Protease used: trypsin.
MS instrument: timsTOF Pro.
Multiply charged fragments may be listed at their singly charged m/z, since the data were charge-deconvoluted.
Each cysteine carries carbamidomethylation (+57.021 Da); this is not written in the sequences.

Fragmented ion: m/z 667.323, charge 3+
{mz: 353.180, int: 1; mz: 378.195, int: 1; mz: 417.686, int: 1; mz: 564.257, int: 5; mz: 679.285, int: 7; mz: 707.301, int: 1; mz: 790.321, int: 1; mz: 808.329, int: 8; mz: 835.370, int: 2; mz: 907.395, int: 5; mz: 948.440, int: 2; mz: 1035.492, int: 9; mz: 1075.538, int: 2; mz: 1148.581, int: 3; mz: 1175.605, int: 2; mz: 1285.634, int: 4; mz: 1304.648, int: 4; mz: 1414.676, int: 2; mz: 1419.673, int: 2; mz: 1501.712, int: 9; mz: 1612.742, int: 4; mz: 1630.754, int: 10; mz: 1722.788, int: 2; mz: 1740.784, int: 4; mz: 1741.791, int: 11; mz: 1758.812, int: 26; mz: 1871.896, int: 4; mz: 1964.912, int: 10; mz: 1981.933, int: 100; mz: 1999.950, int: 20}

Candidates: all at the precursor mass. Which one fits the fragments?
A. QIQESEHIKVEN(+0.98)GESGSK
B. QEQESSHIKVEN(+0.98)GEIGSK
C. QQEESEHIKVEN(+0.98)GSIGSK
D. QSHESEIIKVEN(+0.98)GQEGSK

Option A. Matching b and y ions: 13 for A, 2 for B, 1 for C and 2 for D.

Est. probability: 99%
Ions assigned:
m/z 1758.812: y16+
m/z 1999.950: p+
m/z 1741.791: y16-NH3+
m/z 1630.754: y15+
m/z 1501.712: y14+
m/z 1035.492: y10+
m/z 808.329: y8+
m/z 679.285: y7+
m/z 907.395: y9+
m/z 564.257: y6+
m/z 1740.784: y16-H2O+
m/z 1285.634: y12+
m/z 1304.648: b11-NH3+
m/z 1871.896: y17+
m/z 1612.742: y15-H2O+
m/z 1148.581: y11+
m/z 1175.605: b10-NH3+
m/z 1075.538: b9-H2O+
m/z 948.440: b8-NH3+
m/z 1414.676: y13+
m/z 1419.673: b12-NH3+
m/z 353.180: b3-NH3+
m/z 417.686: b7-H2O++
m/z 378.195: y4+
m/z 790.321: y8-H2O+